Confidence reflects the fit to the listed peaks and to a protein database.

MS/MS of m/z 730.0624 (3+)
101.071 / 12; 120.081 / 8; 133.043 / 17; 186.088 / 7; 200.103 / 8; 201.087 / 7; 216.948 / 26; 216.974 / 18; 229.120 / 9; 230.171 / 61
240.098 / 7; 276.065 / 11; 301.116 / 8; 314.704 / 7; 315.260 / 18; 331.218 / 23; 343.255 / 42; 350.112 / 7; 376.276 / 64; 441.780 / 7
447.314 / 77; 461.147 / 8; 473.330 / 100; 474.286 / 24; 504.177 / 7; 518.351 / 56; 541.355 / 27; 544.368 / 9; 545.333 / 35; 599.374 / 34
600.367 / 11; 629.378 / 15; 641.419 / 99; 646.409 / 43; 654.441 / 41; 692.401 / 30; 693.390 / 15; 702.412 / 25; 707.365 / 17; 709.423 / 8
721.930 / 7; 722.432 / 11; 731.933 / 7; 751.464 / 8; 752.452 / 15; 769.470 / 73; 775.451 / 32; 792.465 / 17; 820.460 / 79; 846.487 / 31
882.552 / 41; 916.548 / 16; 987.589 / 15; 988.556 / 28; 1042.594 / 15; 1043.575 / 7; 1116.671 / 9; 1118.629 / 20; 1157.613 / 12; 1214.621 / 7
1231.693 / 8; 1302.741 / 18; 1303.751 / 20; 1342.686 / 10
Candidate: [TMT6plex]-TPLIDLC[Carbamidomethyl]DGQAEQAAK[TMT6plex]
Conf.: 0.99
PTMs: a TMT 6/10/11-plex tag on the N-terminus, carbamidomethylation on C7 and a TMT 6/10/11-plex tag on K16
Precursor error: +1.9 ppm
Bonds covered: 14 of 15
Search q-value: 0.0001
Order not fixed by the main ion series: P2-L3
Assignments: 376.276 = y1; 447.314 = y2; 518.351 = y3; 646.409 = y4; 775.451 = y5; 846.487 = y6; 331.218 = b1; 541.355 = b3; 654.441 = b4; 769.470 = b5; 882.552 = b6; 1042.594 = b7; 1157.613 = b8; 1214.621 = b9; 1342.686 = b10; 629.378 = y4-NH3; 751.464 = b5-H2O; 301.116 = int DGQ; 461.147 = int C[Carbamidomethyl]DGQ; 504.177 = int DLC[Carbamidomethyl]D; 101.071 = immonium Q; 133.043 = immonium C(cam); 230.171 = tag ion
Probable second peptide in the scan: [TMT6plex]-LMAFQPAPK[TMT6plex]/2 at m/z 730.94, with 473.330 = y2; 544.368 = y3; 545.333 = b3; 641.419 = y4; 692.401 = b4; 820.460 = b5; 916.548 = y6; 987.589 = y7; 988.556 = b7; 1118.629 = y8

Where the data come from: Organism(s): Rattus norvegicus. Digested with trypsin. Acquired on Q Exactive HF with HCD.